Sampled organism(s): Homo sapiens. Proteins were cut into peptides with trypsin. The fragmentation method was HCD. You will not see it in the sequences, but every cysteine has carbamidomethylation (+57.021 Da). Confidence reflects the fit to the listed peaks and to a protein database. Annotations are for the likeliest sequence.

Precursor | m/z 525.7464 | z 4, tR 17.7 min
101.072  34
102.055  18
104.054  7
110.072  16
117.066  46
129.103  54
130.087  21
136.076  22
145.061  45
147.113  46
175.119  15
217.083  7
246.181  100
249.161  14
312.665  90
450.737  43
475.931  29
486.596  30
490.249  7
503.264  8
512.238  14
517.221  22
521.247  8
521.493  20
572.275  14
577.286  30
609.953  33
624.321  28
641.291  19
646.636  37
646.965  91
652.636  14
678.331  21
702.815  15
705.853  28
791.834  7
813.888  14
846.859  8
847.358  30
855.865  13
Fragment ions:
immonium Q 101.07
immonium E 102.06
immonium H 110.07
a(2) 117.07
y(1)-18 129.10
y(1)-17 130.09
b(2) 145.06
y(1) 147.11
SE internal 217.08
y(2) 246.18
y(4) 490.25
prec-18^4 521.25
prec-17^4 521.49
y(5) 577.29
y(17)^3 609.95
y(18)^3 652.64
y(6) 678.33
b(14)-18^2 702.82
y(13)^2 705.85
y(15)^2 813.89
Potential peptides:
1. GSQNSSEHRPPASSTSEDVK	probable, 90%
Molecular formula: C83H134N28O36
Share of listed intensity explained: 52%
Backbone bonds with an ion: 9 of 19
Source protein: Zinc finger protein 609 (ZNF609, O15014)
Position in protein: 412-431
Species: Homo sapiens
Measured neutral mass: 2098.956 Da